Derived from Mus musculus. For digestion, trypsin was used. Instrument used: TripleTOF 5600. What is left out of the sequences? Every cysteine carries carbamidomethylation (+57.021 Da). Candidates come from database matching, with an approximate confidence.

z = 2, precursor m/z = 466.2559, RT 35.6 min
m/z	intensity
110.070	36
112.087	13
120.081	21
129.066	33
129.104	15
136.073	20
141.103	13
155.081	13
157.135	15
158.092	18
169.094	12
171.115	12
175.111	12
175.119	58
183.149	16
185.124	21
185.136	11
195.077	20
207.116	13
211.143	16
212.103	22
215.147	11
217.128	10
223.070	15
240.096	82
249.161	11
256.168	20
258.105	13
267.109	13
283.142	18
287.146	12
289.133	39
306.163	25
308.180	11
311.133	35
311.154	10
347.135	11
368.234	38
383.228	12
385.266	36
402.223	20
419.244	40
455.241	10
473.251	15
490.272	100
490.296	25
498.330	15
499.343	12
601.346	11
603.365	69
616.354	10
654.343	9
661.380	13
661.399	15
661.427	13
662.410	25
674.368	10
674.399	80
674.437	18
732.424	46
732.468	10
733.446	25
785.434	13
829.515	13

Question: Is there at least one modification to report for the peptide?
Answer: None to report.

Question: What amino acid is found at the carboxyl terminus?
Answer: Arginine, i.e. R.

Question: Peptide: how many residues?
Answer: Its length is 8 residues.

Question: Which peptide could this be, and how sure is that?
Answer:
  EQALALMR (prob. 0.99)

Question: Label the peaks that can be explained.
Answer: 112.087 = Imm-R-NH3, 158.092 = y1-NH3, 175.119 = y1, 240.096 = b2-H2O, 256.168 = int. ALA, 258.105 = b2, 289.133 = y2-NH3, 306.163 = y2, 311.133 = b3-H2O, 402.223 = y3-NH3, 419.244 = y3, 473.251 = y4-NH3, 490.272 = y4, 603.365 = y5, 674.399 = y6, 785.434 = y7-NH3

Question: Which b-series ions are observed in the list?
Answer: b2.

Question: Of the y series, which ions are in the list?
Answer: y1, y2, y3, y4, y5 and y6.

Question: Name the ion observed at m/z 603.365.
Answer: Ion: y5. m/z: 603.365. Corresponds to the last 5 residues (LALMR), charge 1+.

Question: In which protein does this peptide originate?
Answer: Dipeptidase 3 (Dpep3, Q9DA79), residues 79 to 86.